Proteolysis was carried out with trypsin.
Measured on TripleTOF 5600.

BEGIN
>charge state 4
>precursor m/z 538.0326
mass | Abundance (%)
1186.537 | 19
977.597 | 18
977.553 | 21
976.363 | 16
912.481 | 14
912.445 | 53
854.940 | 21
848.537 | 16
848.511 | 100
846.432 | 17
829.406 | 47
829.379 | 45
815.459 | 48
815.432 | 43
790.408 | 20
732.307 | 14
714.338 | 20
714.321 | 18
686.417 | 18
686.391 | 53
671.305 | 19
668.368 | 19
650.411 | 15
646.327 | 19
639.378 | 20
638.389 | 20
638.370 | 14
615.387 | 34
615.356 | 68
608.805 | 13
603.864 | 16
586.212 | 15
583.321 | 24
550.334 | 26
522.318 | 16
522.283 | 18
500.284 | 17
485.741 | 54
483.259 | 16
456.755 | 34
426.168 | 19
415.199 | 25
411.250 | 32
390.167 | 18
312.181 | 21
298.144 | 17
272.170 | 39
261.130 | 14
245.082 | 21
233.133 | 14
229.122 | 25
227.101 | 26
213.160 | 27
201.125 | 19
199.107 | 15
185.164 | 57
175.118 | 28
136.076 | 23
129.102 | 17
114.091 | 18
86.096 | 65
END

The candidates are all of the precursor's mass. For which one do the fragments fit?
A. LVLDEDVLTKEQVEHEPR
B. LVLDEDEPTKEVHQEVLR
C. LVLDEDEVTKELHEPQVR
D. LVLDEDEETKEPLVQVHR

D.

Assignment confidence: very strong
What each peak is: 848.51: y7; 86.10: immonium L/I; 185.16: a2; 912.45: y15(2+); 411.25: y3; 175.12: y1; 213.16: b2; 312.18: y2; 977.55: y8; 854.94: y14(2+); 790.41: y13(2+); 668.37: y11(2+); 646.33: y16(3+); 522.28: y4-17; 846.43: y14-17(2+); 638.37: y5